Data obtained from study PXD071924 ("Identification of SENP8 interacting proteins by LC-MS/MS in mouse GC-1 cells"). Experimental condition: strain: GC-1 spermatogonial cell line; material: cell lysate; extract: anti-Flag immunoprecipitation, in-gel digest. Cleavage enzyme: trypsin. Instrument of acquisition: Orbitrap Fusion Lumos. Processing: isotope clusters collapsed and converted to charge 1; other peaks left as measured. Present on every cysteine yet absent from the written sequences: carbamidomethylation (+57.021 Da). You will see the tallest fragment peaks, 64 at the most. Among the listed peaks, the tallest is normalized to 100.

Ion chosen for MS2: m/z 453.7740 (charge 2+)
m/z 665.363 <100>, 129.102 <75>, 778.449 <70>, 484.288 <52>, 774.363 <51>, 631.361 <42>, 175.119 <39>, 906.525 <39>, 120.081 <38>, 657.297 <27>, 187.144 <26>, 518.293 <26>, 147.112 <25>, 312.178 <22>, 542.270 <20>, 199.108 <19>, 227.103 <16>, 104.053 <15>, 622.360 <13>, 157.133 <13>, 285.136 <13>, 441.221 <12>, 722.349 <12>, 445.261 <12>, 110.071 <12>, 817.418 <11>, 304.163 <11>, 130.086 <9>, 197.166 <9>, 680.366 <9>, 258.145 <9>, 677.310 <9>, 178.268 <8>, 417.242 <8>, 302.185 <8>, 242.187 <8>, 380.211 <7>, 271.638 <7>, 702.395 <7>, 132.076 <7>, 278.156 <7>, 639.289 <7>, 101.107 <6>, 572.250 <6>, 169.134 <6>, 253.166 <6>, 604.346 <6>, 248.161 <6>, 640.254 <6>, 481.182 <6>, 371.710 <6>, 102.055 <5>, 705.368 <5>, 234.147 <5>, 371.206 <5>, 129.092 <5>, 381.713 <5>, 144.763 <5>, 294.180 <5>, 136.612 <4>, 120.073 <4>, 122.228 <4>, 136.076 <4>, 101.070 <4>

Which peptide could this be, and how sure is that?
KLFTIER
Probability correct: 99%

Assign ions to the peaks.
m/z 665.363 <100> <y5>, 129.102 <75> <unassigned>, 778.449 <70> <y6>, 484.288 <52> <unassigned>, 774.363 <51> <unassigned>, 631.361 <42> <unassigned>, 175.119 <39> <y1>, 906.525 <39> <unassigned>, 120.081 <38> <immonium F>, 657.297 <27> <unassigned>, 187.144 <26> <unassigned>, 518.293 <26> <y4>, 147.112 <25> <unassigned>, 312.178 <22> <unassigned>, 542.270 <20> <unassigned>, 199.108 <19> <unassigned>, 227.103 <16> <unassigned>, 104.053 <15> <unassigned>, 622.360 <13> <unassigned>, 157.133 <13> <unassigned>, 285.136 <13> <unassigned>, 441.221 <12> <unassigned>, 722.349 <12> <unassigned>, 445.261 <12> <precursor-NH3++>, 110.071 <12> <unassigned>, 817.418 <11> <unassigned>, 304.163 <11> <y2>, 130.086 <9> <unassigned>, 197.166 <9> <unassigned>, 680.366 <9> <unassigned>, 258.145 <9> <unassigned>, 677.310 <9> <unassigned>, 178.268 <8> <unassigned>, 417.242 <8> <y3>, 302.185 <8> <unassigned>, 242.187 <8> <b2>, 380.211 <7> <unassigned>, 271.638 <7> <unassigned>, 702.395 <7> <unassigned>, 132.076 <7> <unassigned>, 278.156 <7> <unassigned>, 639.289 <7> <unassigned>, 101.107 <6> <a1>, 572.250 <6> <unassigned>, 169.134 <6> <unassigned>, 253.166 <6> <unassigned>, 604.346 <6> <unassigned>, 248.161 <6> <unassigned>, 640.254 <6> <unassigned>, 481.182 <6> <unassigned>, 371.710 <6> <unassigned>, 102.055 <5> <immonium E>, 705.368 <5> <unassigned>, 234.147 <5> <unassigned>, 371.206 <5> <unassigned>, 129.092 <5> <unassigned>, 381.713 <5> <unassigned>, 144.763 <5> <unassigned>, 294.180 <5> <unassigned>, 136.612 <4> <unassigned>, 120.073 <4> <unassigned>, 122.228 <4> <unassigned>, 136.076 <4> <unassigned>, 101.070 <4> <unassigned>